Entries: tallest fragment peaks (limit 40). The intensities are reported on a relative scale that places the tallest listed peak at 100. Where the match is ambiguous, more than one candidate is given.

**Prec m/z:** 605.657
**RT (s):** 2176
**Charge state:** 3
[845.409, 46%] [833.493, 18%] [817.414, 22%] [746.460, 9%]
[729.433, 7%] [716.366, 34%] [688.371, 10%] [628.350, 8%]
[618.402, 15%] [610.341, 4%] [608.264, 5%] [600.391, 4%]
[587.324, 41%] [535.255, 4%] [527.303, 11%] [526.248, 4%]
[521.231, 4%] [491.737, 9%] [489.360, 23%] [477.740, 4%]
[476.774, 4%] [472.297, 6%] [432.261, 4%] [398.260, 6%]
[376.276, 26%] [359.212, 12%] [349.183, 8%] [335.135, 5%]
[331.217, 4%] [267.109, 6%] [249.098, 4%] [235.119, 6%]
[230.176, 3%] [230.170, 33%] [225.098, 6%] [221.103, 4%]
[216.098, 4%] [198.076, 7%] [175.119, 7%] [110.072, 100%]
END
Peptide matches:
1. (tmt)-ELDEEHSQELK(tmt), probability 99%
Calculated mass: 1813.9464 Da
Cleavages seen: 10 of 10
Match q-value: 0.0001
Protein: STE20-like serine/threonine-protein kinase (SLK, Q9H2G2)
Species: Homo sapiens
Residues the ladder does not order: none
Ions assigned:
y1 376.276
y2 489.360
y3 618.402
y4 746.460
y5 833.493
b1 359.212
b2 472.297
b3 587.324
b4 716.366
b5 845.409
b6(2+) 491.737
b7(2+) 535.255
y3-18 600.391
y4-17 729.433
y6-18(2+) 476.774
b7-18(2+) 526.248
a1 331.217
a4 688.371
a5 817.414
int SQ 216.098
int HS 225.098
int EH-18 249.098
int EH 267.109
H immonium 110.072
intact tag 230.170

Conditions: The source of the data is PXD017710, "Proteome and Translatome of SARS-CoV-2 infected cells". organism=Homo sapiens. The sample was digested using trypsin. Mass spectrometer Q Exactive HF, fragmentation HCD.